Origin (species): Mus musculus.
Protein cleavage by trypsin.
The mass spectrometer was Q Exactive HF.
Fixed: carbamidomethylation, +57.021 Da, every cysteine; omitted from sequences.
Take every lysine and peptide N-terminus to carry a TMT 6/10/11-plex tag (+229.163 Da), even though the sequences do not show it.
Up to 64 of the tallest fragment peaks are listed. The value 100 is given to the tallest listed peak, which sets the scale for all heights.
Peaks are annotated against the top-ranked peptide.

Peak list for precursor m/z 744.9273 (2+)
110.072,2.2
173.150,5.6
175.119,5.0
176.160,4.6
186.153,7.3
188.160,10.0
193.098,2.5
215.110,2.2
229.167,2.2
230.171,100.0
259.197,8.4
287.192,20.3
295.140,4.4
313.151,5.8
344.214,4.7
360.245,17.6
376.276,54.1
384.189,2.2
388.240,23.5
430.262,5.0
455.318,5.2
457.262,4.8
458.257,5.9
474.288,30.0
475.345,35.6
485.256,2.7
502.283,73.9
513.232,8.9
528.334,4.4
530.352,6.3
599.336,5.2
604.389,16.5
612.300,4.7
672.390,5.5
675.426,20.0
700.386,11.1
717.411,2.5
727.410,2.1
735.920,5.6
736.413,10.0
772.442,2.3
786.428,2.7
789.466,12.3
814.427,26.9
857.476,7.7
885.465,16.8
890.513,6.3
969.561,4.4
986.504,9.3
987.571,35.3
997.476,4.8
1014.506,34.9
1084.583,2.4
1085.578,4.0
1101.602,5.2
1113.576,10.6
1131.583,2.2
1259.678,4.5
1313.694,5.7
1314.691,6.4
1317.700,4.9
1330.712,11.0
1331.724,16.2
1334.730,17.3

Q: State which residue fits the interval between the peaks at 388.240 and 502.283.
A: The residue matching the gap of 114.043 is asparagine (N), residue mass 114.043.

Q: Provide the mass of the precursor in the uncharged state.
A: Result 1487.840 Da; calc: (m/z − 1.00728) × 2.

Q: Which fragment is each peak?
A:
y1: 376.276
y2: 475.345
y3: 604.389
y4: 675.426
y5: 789.466
y6: 890.513
y7: 987.571
y8: 1101.602
b1: 287.192
b2: 388.240
b3: 502.283
b4: 599.336
b5: 700.386
b6: 814.427
b7: 885.465
b8: 1014.506
b9: 1113.576
y5-NH3: 772.442
y7-H2O: 969.561
y8-NH3: 1084.583
b3-NH3: 485.256
b8-NH3: 997.476
a1: 259.197
a2: 360.245
a3: 474.288
a5: 672.390
a6: 786.428
a9: 1085.578
precursor-H2O^2: 735.920
precursor-NH3^2: 736.413
internal-TNP-H2O: 295.140
internal-TNP: 313.151
internal-PTNA: 384.189
internal-PTNAE: 513.232
internal-PTNAEV: 612.300
intact tag: 230.171

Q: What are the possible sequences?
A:
  GTNPTNAEVK	high

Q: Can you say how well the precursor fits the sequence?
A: Compared with the calculated m/z (744.9248), the error amounts to +3.4 ppm.

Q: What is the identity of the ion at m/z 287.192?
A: What appears at m/z 287.192 is b1, namely the first residue (G), charge 1+.

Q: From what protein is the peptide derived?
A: Myosin light chain 1/3, skeletal muscle isoform (Myl1, P05977), residues 77 to 86.